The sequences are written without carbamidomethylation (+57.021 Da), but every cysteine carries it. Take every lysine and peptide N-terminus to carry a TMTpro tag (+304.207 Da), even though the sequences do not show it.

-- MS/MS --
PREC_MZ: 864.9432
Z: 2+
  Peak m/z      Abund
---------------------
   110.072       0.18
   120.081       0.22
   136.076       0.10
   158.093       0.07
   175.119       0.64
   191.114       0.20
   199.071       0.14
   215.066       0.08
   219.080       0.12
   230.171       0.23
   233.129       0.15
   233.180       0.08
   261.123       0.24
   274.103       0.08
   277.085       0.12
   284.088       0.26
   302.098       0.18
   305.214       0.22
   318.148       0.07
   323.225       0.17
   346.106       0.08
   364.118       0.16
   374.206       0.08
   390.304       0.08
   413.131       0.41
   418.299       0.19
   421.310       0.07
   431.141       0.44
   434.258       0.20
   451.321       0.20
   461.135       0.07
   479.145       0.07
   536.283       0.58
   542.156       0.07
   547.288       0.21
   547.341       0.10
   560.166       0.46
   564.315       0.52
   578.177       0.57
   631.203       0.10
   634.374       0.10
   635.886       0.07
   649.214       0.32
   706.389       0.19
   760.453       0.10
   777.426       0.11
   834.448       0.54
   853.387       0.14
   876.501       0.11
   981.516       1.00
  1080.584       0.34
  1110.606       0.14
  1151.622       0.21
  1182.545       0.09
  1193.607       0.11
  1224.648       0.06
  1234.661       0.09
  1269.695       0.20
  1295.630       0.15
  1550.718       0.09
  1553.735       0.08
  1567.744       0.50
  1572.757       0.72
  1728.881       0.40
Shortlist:
1. EISIEAMDFVDR: 99%
Modifications: only the fixed ones | Calculated mass: 1727.8725 Da | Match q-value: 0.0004 | Species: Homo sapiens
Assignments:
175.119,y1
536.283,y4
1728.881,prec
305.214,tag ion
120.081,imm. F
434.258,b1
1295.630,y11
853.387,y7
876.501,b5
1193.607,b8
634.374,b3
547.341,b2
1182.545,y10
158.093,y1-NH3

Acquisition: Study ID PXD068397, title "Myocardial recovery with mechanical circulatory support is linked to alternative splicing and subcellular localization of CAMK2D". The sample analysed here came from Homo sapiens. Protease for the digest: trypsin. The mass spectrometer used for acquisition was Q Exactive HF-X. Processing: isotope clusters collapsed and converted to charge 1; other peaks left as measured.